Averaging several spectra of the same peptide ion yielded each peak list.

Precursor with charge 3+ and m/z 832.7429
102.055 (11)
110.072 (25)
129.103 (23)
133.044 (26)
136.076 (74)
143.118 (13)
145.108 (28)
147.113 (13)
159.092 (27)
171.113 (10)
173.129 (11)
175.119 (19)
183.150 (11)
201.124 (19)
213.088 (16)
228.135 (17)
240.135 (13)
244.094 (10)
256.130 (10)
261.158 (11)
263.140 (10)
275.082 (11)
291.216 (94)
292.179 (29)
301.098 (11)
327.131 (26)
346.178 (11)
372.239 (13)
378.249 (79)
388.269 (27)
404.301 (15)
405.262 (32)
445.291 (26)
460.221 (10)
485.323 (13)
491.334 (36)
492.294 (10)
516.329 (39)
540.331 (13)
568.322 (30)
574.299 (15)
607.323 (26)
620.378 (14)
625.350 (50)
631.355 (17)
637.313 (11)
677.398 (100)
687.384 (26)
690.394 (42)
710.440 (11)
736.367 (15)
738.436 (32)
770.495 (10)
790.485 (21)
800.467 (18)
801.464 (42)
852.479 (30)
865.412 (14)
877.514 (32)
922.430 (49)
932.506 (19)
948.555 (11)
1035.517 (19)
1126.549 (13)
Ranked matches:
1. [iTRAQ4plex]-FLYGLNC[Carbamidomethyl]NFDC[Carbamidomethyl]ASIGEISK[iTRAQ4plex] - confident, 99%
Modifications: an iTRAQ 4-plex tag on the N-terminus, carbamidomethylation on C7, carbamidomethylation on C11 and an iTRAQ 4-plex tag on K19
Theoretical neutral mass: 2495.2069 Da
Intensity explained: 54%
Interpreted peaks: 677.40 -> y5, 291.22 -> y1, 378.25 -> y2, 136.08 -> Y immonium, 625.35 -> b4, 491.33 -> y3, 877.51 -> y7, 738.44 -> b5, 405.26 -> b2, 852.48 -> b6, 568.32 -> b3, 292.18 -> b1, 145.11 -> cleaved tag, 133.04 -> C(cam) immonium, 790.49 -> y6, 201.12 -> int SI, 228.14 -> int LN, 620.38 -> y4, 540.33 -> a3, 143.12 -> int GL-CO, 1126.55 -> b8, 173.13 -> int SI-CO, 102.06 -> E immonium, 710.44 -> a5, 948.56 -> y8, 275.08 -> int NC[Carbamidomethyl], 171.11 -> int GL

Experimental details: organism=Plasmodium falciparum. Peptides were fragmented with HCD.